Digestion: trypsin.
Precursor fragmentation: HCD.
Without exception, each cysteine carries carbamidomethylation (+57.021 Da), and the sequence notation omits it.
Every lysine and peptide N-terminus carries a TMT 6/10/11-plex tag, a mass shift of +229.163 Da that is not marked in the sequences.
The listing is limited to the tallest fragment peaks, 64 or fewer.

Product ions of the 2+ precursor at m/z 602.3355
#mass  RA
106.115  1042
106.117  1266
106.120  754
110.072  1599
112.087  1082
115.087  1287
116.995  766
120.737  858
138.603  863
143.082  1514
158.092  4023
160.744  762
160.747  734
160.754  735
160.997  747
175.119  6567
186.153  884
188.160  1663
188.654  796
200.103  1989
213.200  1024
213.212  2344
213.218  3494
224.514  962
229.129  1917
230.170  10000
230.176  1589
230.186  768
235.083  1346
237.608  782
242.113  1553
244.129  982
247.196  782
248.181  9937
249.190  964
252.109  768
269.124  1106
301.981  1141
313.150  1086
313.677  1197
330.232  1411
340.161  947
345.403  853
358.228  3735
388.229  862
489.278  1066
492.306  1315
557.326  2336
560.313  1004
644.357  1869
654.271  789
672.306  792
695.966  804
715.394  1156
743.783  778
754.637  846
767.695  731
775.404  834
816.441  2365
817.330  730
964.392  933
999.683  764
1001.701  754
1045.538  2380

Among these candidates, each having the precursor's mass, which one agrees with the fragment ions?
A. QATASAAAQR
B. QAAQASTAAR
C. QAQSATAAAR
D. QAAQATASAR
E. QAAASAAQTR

Option C. The number of matched b and y ions is 3 for A, 3 for B, 10 for C, 3 for D and 3 for E.

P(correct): 99%
Ions assigned: imm R-17 112.087 | y1-17 158.092 | y1 175.119 | y2-17 229.129 | tag ion 230.170 | internal ATA 244.129 | a1 330.232 | b1 358.228 | y4 388.229 | y5 489.278 | b3 557.326 | y6 560.313 | b4 644.357 | b5 715.394 | y8 775.404 | b6 816.441